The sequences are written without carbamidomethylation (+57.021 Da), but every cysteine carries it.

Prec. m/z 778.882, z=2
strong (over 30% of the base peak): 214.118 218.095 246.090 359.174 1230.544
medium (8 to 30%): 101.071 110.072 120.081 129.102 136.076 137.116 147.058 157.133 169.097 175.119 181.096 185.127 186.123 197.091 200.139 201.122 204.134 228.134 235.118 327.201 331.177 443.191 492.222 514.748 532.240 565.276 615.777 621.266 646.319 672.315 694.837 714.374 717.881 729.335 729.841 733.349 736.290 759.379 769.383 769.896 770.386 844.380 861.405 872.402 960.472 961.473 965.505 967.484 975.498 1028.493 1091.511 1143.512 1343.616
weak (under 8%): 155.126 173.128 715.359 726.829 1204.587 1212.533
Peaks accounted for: immonium F (120.08); y1 (185.13); a2 (186.12); b2-NH3 (197.09); b2 (214.12); b3 (327.20); y3 (492.22); y8++ (514.75); y10++ (615.78); y4 (621.27); y11++ (672.32); y12++ (729.34); y12++ M+1 (729.84); y5 (736.29); y6 (872.40); y8 (1028.49); y9 (1143.51); y10-H2O (1212.53); y10 (1230.54); y11 (1343.62)
Candidate peptides:
- VNISDGVK[Label:13C(6)15N(2)]DEFCR[Label:13C(6)15N(4)] - confident, 99%
Mods: a heavy SILAC label on K8 and a heavy SILAC label on R13
Elemental formula: C52[13C]12H103N13[15N]6O23S
Share of listed intensity explained: 32%
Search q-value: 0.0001
Species: Homo sapiens
Order not shown by the fragments: G6-V7, F11-C12

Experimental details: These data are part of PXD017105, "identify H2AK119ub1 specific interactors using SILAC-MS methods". Organism of origin: Homo sapiens. Recorded for this sample: strain: HEK293T; material: nuclear extract pull-down; extract: mononucleosome pull-down, in-gel digest; bait: H2AK119ub1 mononucleosome and unmodified H2A mononucleosome mixed. Enzyme: trypsin. The mass spectrometer used was Q Exactive, with HCD as the fragmentation method.